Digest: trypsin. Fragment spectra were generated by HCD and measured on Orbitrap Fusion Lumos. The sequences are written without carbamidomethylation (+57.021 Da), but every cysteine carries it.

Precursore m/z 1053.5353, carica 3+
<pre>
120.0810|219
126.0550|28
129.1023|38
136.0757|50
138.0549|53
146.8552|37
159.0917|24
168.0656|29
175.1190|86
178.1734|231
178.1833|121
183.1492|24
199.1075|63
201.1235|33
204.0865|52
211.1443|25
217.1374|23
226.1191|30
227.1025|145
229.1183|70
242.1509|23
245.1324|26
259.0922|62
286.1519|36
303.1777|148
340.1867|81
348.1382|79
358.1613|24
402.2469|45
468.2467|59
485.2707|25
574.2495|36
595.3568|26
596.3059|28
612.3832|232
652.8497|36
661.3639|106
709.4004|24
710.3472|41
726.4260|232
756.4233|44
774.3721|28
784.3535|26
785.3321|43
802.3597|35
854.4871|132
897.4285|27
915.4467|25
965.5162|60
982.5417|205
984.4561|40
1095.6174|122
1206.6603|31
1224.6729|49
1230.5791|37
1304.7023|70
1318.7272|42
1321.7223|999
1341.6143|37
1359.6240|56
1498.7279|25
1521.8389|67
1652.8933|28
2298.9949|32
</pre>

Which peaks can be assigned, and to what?
* 175.1190 = y1+ +R
* 303.1777 = y2+ +Q
* 402.2469 = y3+ +V
* 612.3832 = y5+ +PL
* 726.4260 = y6+ +N
* 854.4871 = y7+ +Q
* 982.5417 = y8+ +Q
* 1095.6174 = y9+ +L
* 1224.6729 = y10+ +E
* 1321.7223 = y11+ +P
* 661.3639 = y11++
* 1521.8389 = y13+ +SL
* 1652.8933 = y14+ +M
* 229.1183 = b2+ +LD
* 802.3597 = b8+
* 915.4467 = b9+ +L
* 1230.5791 = b12+ +SVE
* 1359.6240 = b13+ +E
* 286.1519 = y2-NH3+
* 595.3568 = y5-NH3+
* 709.4004 = y6-NH3+
* 965.5162 = y8-NH3+
* 1206.6603 = y10-H2O+
* 1304.7023 = y11-NH3+
* 652.8497 = y11-NH3++
* 784.3535 = b8-H2O+
* 785.3321 = b8-NH3+
* 897.4285 = b9-H2O+
* 984.4561 = b10-H2O+
* 1341.6143 = b13-H2O+
* 201.1235 = a2+
* 183.1492 = int. LP-CO
* 199.1075 = int. PE-CO
* 211.1443 = int. LP
* 227.1025 = int. PE
* 242.1509 = int. LQ
* 259.0922 = int. EE
* 340.1867 = int. LPE
* 358.1613 = int. VEE
* 468.2467 = int. PELQ
* 596.3059 = int. PELQQ
* 710.3472 = int. PELQQN
* 120.0810 = Imm-F

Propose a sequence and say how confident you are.
LDLDNSGSLSVEEFMSLPELQQNPLVQR
Assignment confidence: 0.99

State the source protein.
Calcineurin subunit B type 1 (PPP3R1, P63098, Homo sapiens), residues 30 to 57 (not unique: other genes encoding it, 4).